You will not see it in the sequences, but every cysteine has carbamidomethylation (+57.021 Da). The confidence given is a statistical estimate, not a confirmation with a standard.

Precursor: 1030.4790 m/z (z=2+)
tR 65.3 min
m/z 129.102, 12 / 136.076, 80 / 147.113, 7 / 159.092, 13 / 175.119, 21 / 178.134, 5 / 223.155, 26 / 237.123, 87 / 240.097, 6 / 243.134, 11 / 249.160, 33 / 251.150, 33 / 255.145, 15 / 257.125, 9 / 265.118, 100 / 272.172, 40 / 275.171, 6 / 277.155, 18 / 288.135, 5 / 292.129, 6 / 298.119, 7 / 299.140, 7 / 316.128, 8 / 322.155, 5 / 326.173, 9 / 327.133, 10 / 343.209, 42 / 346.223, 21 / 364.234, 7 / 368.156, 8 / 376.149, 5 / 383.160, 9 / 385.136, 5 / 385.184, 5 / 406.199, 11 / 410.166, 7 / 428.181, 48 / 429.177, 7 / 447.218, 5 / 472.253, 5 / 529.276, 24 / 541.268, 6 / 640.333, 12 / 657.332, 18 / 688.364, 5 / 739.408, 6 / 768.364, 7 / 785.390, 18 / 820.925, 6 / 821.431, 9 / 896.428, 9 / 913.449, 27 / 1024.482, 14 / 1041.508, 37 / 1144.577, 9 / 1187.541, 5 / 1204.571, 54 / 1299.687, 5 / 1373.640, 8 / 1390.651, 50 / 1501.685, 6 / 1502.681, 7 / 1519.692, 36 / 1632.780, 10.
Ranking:
#1 TYYIEWYQQQQGEAPR - confident, 99%
Modified residues: none | Calculated monoisotopic mass: 2058.9436 Da | Matched intensity: 79% | Bond coverage: 14 of 15 | Precursor neutral mass: 2058.943 Da
Labelled peaks: 175.12 -> y1+, 272.17 -> y2+, 343.21 -> y3+, 472.25 -> y4+, 529.28 -> y5+, 657.33 -> y6+, 785.39 -> y7+, 913.45 -> y8+, 1041.51 -> y9+, 1204.57 -> y10+, 1390.65 -> y11+, 1519.69 -> y12+, 1632.78 -> y13+, 265.12 -> b2+, 428.18 -> b3+, 541.27 -> b4+, 255.15 -> y2-NH3+, 768.36 -> y7-NH3+, 896.43 -> y8-NH3+, 1024.48 -> y9-NH3+, 1187.54 -> y10-NH3+, 1501.69 -> y12-H2O+, 237.12 -> a2+, 243.13 -> internal-IE, 249.16 -> internal-YI-CO, 257.13 -> internal-QQ, 277.16 -> internal-YI, 288.14 -> internal-EW-CO, 292.13 -> internal-YQ, 298.12 -> internal-EW-H2O, 299.14 -> internal-YY-CO, 316.13 -> internal-EW, 327.13 -> internal-YY, 385.18 -> internal-QQQ, 406.20 -> internal-YIE, 136.08 -> immonium Y, 159.09 -> immonium W, 1502.68 -> y12-H2O+ M+1

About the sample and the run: Peptides were produced with trypsin as the protease. Acquisition instrument: Q Exactive.